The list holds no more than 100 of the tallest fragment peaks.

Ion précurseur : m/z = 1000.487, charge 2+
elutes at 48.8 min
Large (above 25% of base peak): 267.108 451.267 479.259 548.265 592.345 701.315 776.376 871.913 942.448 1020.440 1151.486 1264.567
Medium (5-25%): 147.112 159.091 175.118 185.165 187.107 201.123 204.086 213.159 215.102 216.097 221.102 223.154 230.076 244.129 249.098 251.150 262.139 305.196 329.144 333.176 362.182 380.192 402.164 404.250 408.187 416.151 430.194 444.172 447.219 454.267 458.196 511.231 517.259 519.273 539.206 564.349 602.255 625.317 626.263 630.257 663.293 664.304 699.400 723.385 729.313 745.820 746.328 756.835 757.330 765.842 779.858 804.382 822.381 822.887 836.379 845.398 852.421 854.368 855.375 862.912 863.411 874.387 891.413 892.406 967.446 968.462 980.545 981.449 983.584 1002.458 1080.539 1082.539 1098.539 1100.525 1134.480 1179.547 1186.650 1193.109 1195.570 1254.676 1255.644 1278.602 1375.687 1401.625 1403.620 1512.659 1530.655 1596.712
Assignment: EKVIEHIMEDLDTNADK 99%
Modifications: none
Calculated monoisotopic mass: 1998.9568 Da
Share of listed intensity explained: 57%
Bond coverage: 15 of 16
Species: Homo sapiens
Measured neutral mass: 1998.959 Da
Peptide ends: one end was not made by the enzyme
Labelled peaks: 147.112 [y1], 185.165 [internal-VI-CO], 213.159 [internal-VI], 216.097 [internal-TN], 223.154 [internal-HI-CO], 244.129 [y2-H2O], 249.098 [internal-EH-H2O], 251.150 [internal-HI], 262.139 [y2], 267.108 [internal-EH], 333.176 [y3], 362.182 [internal-IEH-H2O], 380.192 [internal-IEH], 430.194 [y4-NH3], 447.219 [y4], 479.259 [internal-VIEH], 511.231 [internal-EHIM], 548.265 [y5], 663.293 [y6], 701.315 [y12++], 756.835 [y13-H2O++], 757.330 [y13-NH3++], 765.842 [y13++], 776.376 [y7], 822.381 [y14++], 822.887 [y14++ 13C], 862.912 [y15-H2O++], 863.411 [y15-NH3++], 871.913 [y15++], 874.387 [y8-NH3], 891.413 [y8], 1020.440 [y9], 1151.486 [y10], 1264.567 [y11], 1401.625 [y12], 1512.659 [y13-H2O], 1530.655 [y13]

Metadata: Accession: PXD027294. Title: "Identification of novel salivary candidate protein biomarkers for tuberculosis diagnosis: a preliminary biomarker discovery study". Taxon: Homo sapiens. Sample details: material: saliva. Proteolysis: trypsin. The instrument in this experiment was Q Exactive; ions were fragmented by HCD.